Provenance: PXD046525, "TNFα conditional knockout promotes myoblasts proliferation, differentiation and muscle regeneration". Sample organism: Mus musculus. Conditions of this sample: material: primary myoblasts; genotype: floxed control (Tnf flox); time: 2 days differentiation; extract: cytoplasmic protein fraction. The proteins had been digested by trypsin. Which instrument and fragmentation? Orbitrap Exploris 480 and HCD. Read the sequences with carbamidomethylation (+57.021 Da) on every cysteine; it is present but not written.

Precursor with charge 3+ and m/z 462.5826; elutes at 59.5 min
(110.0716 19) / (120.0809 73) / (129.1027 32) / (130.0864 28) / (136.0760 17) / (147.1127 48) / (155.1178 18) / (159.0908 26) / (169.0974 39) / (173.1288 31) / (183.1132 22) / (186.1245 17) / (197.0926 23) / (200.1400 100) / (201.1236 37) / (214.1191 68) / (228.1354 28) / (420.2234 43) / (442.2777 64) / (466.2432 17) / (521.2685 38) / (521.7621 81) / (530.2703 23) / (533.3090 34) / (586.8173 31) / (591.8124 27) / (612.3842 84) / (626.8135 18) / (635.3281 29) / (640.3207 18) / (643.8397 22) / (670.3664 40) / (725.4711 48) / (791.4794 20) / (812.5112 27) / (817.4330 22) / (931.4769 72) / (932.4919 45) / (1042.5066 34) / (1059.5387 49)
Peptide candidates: {"VNIQNFHISWK": "99%"}
Modified residues: none; Calculated mass: 1384.7252 Da; Error: +0.6 ppm; Share of listed intensity explained: 72%; Protein's organism: Mus musculus; Neutral mass: 1384.726 Da
Marked peaks: 110.0716 imm(H), 120.0809 imm(F), 129.1027 y1-H2O, 130.0864 y1-NH3, 147.1127 y1, 159.0908 imm(W), 173.1288 internal IS-CO, 183.1132 internal IS-H2O, 186.1245 a2, 197.0926 b2-NH3, 200.1400 internal NI-CO, 201.1236 internal IS, 214.1191 b2, 228.1354 internal NI, 420.2234 y3, 466.2432 y7 2+, 521.2685 y8-H2O 2+, 521.7621 y8-NH3 2+, 530.2703 y8 2+, 533.3090 y4, 586.8173 y9 2+, 635.3281 y10-NH3 2+, 643.8397 y10 2+, 670.3664 y5, 817.4330 y6, 931.4769 y7, 1042.5066 y8-NH3, 1059.5387 y8